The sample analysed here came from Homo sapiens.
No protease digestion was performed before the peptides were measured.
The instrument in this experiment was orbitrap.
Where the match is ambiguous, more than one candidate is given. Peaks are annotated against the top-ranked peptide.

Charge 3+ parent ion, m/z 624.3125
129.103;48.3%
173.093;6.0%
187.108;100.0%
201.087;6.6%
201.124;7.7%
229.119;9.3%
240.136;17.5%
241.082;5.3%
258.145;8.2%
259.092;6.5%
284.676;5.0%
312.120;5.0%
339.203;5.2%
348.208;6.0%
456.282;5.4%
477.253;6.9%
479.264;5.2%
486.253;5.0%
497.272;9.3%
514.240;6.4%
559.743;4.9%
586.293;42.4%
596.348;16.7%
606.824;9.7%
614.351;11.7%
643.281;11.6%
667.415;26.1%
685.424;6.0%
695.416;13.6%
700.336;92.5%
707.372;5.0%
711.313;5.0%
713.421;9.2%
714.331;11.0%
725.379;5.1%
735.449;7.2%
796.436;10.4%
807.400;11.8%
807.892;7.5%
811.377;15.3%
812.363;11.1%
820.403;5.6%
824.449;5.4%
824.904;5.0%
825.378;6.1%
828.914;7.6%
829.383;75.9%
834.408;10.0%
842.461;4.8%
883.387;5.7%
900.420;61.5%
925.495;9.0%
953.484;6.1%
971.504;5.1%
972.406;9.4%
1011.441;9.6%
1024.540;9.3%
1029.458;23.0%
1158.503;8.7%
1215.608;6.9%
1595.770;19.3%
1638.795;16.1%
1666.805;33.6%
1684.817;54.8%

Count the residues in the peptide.
Residue count: 17.

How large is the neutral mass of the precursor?
Multiplying (m/z − 1.00728) by 3 gives a neutral mass of 1869.916 Da.

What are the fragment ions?
m/z 187.108: y(2)
m/z 700.336: y(7)
m/z 829.383: y(8)
m/z 900.420: y(9)
m/z 1684.817: b(15)
m/z 586.293: y(6)
m/z 1666.805: b(15)-H2O
m/z 1029.458: y(10)
m/z 1595.770: b(14)-H2O
m/z 240.136: b(2)-H2O
m/z 596.348: b(5)-H2O
m/z 811.377: y(8)-H2O
m/z 695.416: b(6)-H2O
m/z 807.400: b(14)++
m/z 614.351: b(5)
m/z 812.363: y(8)-NH3
m/z 834.408: b(15)-NH3++
m/z 1011.441: y(10)-H2O
m/z 1024.540: b(9)-H2O
m/z 497.272: b(4)-H2O
m/z 229.119: EV internal
m/z 713.421: b(6)
m/z 1158.503: y(11)
m/z 258.145: b(2)
m/z 201.124: EV-CO internal
m/z 477.253: b(8)-H2O++
m/z 201.087: EA internal
m/z 259.092: EE internal
m/z 953.484: b(8)-H2O
m/z 685.424: a(6)
m/z 173.093: EA-CO internal
m/z 348.208: b(6)-H2O++
m/z 883.387: y(9)-NH3
m/z 824.449: b(7)-H2O
m/z 456.282: KEVV internal
m/z 241.082: EE-H2O internal
m/z 971.504: b(8)
m/z 486.253: b(8)++
m/z 842.461: b(7)

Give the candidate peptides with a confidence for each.
1. EKKEVVEEAENGRDAPA, probability 0.99